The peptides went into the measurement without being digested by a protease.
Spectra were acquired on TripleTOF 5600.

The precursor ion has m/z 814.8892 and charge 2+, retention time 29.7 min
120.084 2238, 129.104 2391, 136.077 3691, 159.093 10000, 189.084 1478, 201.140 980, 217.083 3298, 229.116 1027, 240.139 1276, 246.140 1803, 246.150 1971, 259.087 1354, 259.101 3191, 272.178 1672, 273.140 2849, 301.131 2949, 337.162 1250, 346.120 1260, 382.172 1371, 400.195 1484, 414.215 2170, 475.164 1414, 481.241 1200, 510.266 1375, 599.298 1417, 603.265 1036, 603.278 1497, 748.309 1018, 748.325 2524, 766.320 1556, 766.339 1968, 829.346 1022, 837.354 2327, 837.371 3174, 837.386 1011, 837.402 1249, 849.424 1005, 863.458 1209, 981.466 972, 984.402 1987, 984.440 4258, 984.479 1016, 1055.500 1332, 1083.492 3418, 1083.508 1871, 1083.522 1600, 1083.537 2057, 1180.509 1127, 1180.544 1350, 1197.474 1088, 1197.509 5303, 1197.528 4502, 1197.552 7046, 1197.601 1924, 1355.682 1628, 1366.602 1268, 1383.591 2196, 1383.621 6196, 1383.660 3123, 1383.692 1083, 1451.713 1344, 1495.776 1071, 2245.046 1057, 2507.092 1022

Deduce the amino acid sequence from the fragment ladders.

Precursor (2+) at m/z 814.8892: neutral mass 1627.764 Da.

b series, reading in from the N-terminus, initial value a proton (1.007):
b2 217.083: +216.076 = a gap that could be C + L/I, or D + T, or E + S
b3 346.120: +129.037 = E
b4 475.164: +129.044 = E
b5 603.265: +128.101 = K
b6 766.320: +163.055 = Y
b7 837.371: +71.051 = A
b8 984.440: +147.069 = F
b9 1083.492: +99.052 = V
b10 1197.552: +114.060 = N
b11 1383.621: +186.069 = W
Remainder from the last b ion to MH+ minus water: 227.14 = a gap that could be A + R, or L/I + N, or Q + V

Putting the steps together: {216.076}EEKYAFVNW{227.14}. This is not a full sequence.

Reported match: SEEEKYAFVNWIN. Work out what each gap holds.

SE weighs 216.075, for the gap of 216.076.
IN weighs 227.127, for the gap of 227.14.
Total: 1627.752 Da calculated, 1627.764 Da from the precursor.

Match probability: 0.99
Peak identities: 246.140 -> y2 | 863.458 -> y7 | 217.083 -> b2 | 346.120 -> b3 | 475.164 -> b4 | 603.265 -> b5 | 766.320 -> b6 | 837.371 -> b7 | 984.440 -> b8 | 1083.492 -> b9 | 1197.552 -> b10 | 1383.621 -> b11 | 229.116 -> y2-NH3 | 414.215 -> y3-H2O | 748.309 -> b6-H2O | 1180.509 -> b10-NH3 | 1366.602 -> b11-NH3 | 189.084 -> a2 | 1055.500 -> a9 | 301.131 -> internal NW | 136.077 -> Y immonium | 159.093 -> W immonium